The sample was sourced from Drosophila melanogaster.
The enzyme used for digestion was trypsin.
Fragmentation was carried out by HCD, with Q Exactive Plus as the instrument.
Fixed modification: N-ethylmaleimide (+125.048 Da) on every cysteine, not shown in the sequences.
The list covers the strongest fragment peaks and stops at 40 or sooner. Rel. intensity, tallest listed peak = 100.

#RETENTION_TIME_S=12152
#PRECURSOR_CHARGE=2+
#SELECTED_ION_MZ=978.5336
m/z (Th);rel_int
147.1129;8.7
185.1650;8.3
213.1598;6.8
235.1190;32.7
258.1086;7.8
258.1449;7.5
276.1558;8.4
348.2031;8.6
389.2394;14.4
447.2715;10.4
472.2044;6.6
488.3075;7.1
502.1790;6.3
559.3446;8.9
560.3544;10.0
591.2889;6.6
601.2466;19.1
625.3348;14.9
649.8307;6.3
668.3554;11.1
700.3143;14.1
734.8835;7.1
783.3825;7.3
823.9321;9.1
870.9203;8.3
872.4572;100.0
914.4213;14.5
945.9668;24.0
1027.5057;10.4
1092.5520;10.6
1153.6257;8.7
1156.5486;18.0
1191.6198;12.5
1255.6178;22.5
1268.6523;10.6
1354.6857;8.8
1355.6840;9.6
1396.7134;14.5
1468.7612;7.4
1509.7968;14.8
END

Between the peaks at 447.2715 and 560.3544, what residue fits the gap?
Subtraction gives 113.0829, which matches the residue mass of leucine or isoleucine (L/I) (113.0841).

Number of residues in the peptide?
It contains 18 residues.

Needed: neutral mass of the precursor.
M = (m/z − 1.00728) × 2 = 1955.053 Da.

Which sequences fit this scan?
VLPHLQDSGGFFVAVLEK
Confidence in the match: 99%

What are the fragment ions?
{"y1 +K": 147.1129, "y2 +E": 276.1558, "y3 +L": 389.2394, "y4 +V": 488.3075, "y5 +A": 559.3446, "y11": 1153.6257, "y12 +D": 1268.6523, "y13 +Q": 1396.7134, "y14 +L": 1509.7968, "y15^2 +H": 823.9321, "y16^2 +P": 872.4572, "b2 +VL": 213.1598, "b4 +PH": 447.2715, "b5 +L": 560.3544, "b12^2": 649.8307, "b14 +VA": 1468.7612, "b14^2": 734.8835, "y2-H2O": 258.1449, "a2": 185.1650, "internal PH": 235.1190, "internal LPH": 348.2031, "internal PHLQD": 591.2889}
Probably mixed in: VDEQEVVEIMDKFM(ox)AR (2+, m/z 977.96): b4 472.2044, b5 601.2466, y5 668.3554, b6 700.3143, y6 783.3825, y7 914.4213, y8 1027.5057, y9 1156.5486, y10 1255.6178, y11 1354.6857